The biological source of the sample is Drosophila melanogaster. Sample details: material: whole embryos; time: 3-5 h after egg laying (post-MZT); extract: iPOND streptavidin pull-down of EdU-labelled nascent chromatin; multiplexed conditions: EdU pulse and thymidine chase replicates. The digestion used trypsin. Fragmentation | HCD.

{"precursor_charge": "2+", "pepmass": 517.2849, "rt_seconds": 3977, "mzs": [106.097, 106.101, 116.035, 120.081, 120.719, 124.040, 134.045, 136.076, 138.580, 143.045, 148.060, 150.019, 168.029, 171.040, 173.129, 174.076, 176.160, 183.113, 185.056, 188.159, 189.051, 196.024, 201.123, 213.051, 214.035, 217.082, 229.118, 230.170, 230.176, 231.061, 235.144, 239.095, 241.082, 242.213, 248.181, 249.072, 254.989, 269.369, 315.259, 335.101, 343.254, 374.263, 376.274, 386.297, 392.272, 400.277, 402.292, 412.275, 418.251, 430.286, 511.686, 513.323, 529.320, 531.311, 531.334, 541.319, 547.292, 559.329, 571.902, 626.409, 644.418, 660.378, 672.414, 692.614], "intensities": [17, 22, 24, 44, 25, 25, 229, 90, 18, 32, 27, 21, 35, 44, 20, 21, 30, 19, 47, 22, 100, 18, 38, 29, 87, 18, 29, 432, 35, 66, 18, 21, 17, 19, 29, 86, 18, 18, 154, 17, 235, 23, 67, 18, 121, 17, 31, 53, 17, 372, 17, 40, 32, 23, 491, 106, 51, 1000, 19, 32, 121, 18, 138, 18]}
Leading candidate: [+229.1629]-ISEIIDD
Probability correct: 0.90
Alternative assignments: [+229.1629]-LSELLDD (confidence 0.10)
I/L variants: identical fragment masses.
PTMs: a TMT 6/10/11-plex tag on the N-terminus
Explained intensity: 71%
Cleavages seen: 6 of 6
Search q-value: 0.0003
Observed mass: 1032.555 Da
Order not fixed by the main ion series: none
Identified fragments (best match):
134.045  y1
249.072  y2
343.254  b1
430.286  b2
559.329  b3
672.414  b4
116.035  y1-H2O
231.061  y2-H2O
412.275  b2-H2O
541.319  b3-H2O
315.259  a1
402.292  a2
531.334  a3
644.418  a4
201.123  ID-CO internal
217.082  SE internal
229.118  ID internal
230.170  tag ion